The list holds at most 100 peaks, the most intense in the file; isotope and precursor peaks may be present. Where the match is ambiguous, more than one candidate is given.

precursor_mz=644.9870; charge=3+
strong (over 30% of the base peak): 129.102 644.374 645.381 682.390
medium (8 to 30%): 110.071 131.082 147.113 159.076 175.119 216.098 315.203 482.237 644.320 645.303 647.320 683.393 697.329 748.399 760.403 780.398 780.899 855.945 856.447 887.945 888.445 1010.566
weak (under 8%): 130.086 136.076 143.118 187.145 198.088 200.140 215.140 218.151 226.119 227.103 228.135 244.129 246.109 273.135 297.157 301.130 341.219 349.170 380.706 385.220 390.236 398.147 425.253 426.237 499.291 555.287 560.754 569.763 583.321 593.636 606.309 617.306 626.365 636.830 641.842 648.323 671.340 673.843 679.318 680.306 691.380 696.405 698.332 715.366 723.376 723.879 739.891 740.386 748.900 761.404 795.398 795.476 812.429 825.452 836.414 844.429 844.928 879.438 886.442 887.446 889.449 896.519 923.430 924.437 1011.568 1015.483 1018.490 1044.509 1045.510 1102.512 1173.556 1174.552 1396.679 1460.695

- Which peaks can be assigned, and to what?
  y1+ 147.113, y2+ 218.151, y3+ 315.203, y6+ 647.320, y7+ 760.403, y7++ 380.706, y9+ 1018.490, y12++ 673.843, y13++ 723.376, y14++ 780.398, y16++ 887.945, b2+ 159.076, b3+ 246.109, b8+ 844.429, b10+ 1044.509, b11+ 1173.556, y1-H2O+ 129.102, y1-NH3+ 130.086, y2-H2O+ 200.140, y4-H2O+ 425.253, y4-NH3+ 426.237, y6-CH4SO+ 583.321, y7-CH4SO+ 696.405, y8-CH4SO+ 825.452, y12-CH4SO++ 641.842, y13-CH4SO++ 691.380, y14-CH4SO++ 748.399, y16-CH4SO++ 855.945, a2+ 131.082, internal QPA 297.157, y6+ isotope 648.323, y13++ isotope 723.879, y14-CH4SO++ isotope 748.900, y7+ isotope 761.404, y14++ isotope 780.899, y16-CH4SO++ isotope 856.447, y16++ isotope 888.445, b10+ isotope 1045.510, b11+ isotope 1174.552

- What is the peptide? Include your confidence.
  SASQNVRTAEELGM(+15.99)QPAK
How sure: 99%